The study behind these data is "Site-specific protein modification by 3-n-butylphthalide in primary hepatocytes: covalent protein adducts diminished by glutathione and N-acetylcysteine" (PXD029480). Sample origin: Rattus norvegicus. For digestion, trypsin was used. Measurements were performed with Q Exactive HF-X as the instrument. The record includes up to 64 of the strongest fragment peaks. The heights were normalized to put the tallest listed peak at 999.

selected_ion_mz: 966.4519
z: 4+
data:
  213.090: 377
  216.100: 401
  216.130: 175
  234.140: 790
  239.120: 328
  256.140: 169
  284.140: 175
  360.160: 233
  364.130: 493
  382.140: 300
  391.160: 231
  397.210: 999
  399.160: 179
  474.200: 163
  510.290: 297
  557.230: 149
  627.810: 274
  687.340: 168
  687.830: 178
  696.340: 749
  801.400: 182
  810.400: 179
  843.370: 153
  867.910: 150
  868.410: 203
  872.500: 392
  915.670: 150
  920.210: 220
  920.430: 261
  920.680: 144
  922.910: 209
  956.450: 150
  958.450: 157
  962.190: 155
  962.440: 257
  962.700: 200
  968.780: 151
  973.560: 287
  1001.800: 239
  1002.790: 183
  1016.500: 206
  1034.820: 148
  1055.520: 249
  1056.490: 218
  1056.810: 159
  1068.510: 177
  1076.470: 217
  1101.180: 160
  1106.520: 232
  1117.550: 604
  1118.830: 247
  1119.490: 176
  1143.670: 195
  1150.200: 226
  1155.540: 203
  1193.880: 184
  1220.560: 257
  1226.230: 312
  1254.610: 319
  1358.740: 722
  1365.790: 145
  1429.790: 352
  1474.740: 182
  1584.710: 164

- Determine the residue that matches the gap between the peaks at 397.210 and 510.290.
  With a residue mass of 113.084, leucine or isoleucine (L/I) matches the gap of 113.080.

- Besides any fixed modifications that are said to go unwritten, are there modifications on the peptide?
  No, there is none to report.

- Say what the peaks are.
  y2-H2O: 216.130
a2: 256.140
b2: 284.140
y3: 397.210
b3: 399.160
int(PDFN): 474.200
y4: 510.290
y10^2: 627.810
y11-H2O^2: 687.340
y11-NH3^2: 687.830
y11^2: 696.340
y6: 801.400
y13^2: 810.400
b7-NH3: 843.370
y14^2: 867.910
y14^2 13C: 868.410
parent-NH3^4: 962.190
parent-NH3^4 13C: 962.440
y24^3: 968.780
y25^3: 1001.800
y8: 1016.500
y26^3: 1034.820
b18-NH3^2: 1056.490
y27^3: 1068.510
y28^3: 1106.520
y9: 1117.550
y29^3: 1155.540
y30^3: 1193.880
y31^3: 1226.230
y10: 1254.610

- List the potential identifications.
  #1 WPDFNTVVVRPQEQDMADDLDHHTNTYQIYSK: 99%

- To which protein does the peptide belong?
  Glycine N-acyltransferase-like protein (Glyatl1, B1H250), residues 49 to 80.

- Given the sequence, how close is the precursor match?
  The error is +2.4 ppm relative to the theoretical m/z of 966.4496.

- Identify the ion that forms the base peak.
  For m/z 397.210, the assignment is y3: the last 3 residues (YSK), charge 1+.